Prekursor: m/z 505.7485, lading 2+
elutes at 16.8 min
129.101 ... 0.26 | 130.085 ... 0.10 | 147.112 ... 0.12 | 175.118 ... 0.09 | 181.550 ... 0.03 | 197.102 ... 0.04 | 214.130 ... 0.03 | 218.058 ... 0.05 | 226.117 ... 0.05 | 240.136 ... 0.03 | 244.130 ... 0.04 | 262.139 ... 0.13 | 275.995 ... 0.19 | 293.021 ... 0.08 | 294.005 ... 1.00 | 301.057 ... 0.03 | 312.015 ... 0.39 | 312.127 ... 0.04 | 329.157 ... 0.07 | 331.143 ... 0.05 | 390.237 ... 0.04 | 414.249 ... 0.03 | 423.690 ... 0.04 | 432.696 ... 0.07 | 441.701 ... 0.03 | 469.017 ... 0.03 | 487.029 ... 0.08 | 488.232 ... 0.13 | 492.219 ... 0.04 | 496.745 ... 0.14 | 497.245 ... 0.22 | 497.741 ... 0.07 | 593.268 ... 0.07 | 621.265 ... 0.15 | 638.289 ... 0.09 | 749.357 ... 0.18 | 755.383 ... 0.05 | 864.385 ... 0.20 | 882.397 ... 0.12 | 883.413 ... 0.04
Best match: GRDYEKDK
Posterior probability: 99%
Modifications: none
Formula: C42H67N13O16
Share of listed intensity explained: 38%
Bond coverage: 6 of 7
Matched peaks: y1-H2O 129.101; b7 864.385; b6 749.357; b5 621.265; p-H2O(2+) 496.745; y2 262.139; y1 147.112; y1-NH3 130.085; b3 329.157; b7(2+) 432.696; a5 593.268; b2-NH3 197.102; y2-H2O 244.130; b3-NH3 312.127; b7-H2O(2+) 423.690; b4 492.219; y3 390.237; b2 214.130

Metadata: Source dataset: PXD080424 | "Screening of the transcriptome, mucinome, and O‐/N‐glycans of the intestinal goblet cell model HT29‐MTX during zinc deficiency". The sample derives from Homo sapiens. Enzymatic digestion was performed using trypsin. The fragmentation method was HCD, and the measurements were made on Orbitrap Eclipse.